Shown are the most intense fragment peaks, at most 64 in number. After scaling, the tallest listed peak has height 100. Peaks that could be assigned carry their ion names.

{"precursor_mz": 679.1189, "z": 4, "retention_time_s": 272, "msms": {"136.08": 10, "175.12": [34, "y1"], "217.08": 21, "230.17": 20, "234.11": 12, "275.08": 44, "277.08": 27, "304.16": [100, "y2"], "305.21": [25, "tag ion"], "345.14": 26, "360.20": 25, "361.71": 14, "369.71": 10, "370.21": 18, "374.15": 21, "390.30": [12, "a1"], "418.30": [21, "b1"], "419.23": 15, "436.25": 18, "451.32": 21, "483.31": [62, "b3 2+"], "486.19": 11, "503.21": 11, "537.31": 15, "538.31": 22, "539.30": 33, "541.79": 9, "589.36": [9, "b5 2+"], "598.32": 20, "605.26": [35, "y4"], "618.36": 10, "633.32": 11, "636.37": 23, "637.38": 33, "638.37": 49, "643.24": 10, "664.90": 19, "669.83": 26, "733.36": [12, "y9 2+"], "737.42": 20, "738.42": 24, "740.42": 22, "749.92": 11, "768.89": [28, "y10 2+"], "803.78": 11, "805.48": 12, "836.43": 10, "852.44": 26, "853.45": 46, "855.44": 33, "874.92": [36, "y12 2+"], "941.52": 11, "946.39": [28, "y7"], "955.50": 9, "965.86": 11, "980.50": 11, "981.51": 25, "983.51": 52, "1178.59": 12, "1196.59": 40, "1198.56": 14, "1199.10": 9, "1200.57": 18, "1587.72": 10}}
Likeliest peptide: (tmtpro)-IK(tmtpro)DPDASK(tmtpro)PEDWDER - confident
Elemental formula: C101[13C]21H192N24[15N]6O38 | Calculated mass: 2712.4540 Da | Error: -2.8 ppm | Explained intensity: 28% | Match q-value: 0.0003 | Protein: Calreticulin (CALR, P27797) | Location: 208-222 | Organism: Homo sapiens

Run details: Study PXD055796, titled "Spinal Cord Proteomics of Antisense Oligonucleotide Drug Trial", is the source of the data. This one is from Homo sapiens. Experimental condition: run type: fraction series; material: spinal cord tissue; extract: high-pH reversed-phase peptide fraction; fraction: 87. Proteins were cut into peptides with trypsin. Mass spectrometer: Orbitrap Astral. Fragmentation method: HCD.